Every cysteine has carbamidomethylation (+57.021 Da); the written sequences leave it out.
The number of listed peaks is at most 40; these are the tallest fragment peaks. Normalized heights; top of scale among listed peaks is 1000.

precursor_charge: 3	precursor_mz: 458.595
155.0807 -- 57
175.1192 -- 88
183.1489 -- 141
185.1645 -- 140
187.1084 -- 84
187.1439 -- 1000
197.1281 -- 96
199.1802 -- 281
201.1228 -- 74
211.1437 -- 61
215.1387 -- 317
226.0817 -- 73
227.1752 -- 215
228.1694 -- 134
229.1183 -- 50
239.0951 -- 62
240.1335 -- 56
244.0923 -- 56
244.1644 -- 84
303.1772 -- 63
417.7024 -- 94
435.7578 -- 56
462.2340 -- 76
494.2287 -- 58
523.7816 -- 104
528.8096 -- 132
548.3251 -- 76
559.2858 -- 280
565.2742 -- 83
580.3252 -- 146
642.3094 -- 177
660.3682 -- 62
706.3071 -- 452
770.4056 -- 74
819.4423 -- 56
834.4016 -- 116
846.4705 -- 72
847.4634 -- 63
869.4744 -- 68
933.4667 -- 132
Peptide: TLIIVKPDAM[+15.9949]EK [near certain]
Formula: C61H108N14O19S | Calculated mass: 1372.7636 Da | Share of listed intensity explained: 64% | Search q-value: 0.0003 | Taxon: Aquifex aeolicus
Peak labels: 187.1439 = a2, 197.1281 = b2-H2O, 199.1802 = internal-LI-CO, 215.1387 = b2, 227.1752 = internal-LI, 228.1694 = internal-VK, 417.7024 = y7^2+, 494.2287 = y4, 523.7816 = y9^2+, 548.3251 = y10-CH4SO^2+, 580.3252 = y10^2+, 642.3094 = y6-CH4SO, 706.3071 = y6, 770.4056 = y7-CH4SO, 834.4016 = y7, 869.4744 = y8-CH4SO, 933.4667 = y8

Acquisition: The sample originates from Aquifex aeolicus. Sample conditions: strain: VF5; material: cells; medium: SME mineral medium with thiosulfate under H2/CO2; time: late exponential phase; extract: total protein extract (5% SDS), S-Trap digestion. Proteins were digested with trypsin. Precursors were fragmented using HCD; instrument: Q Exactive.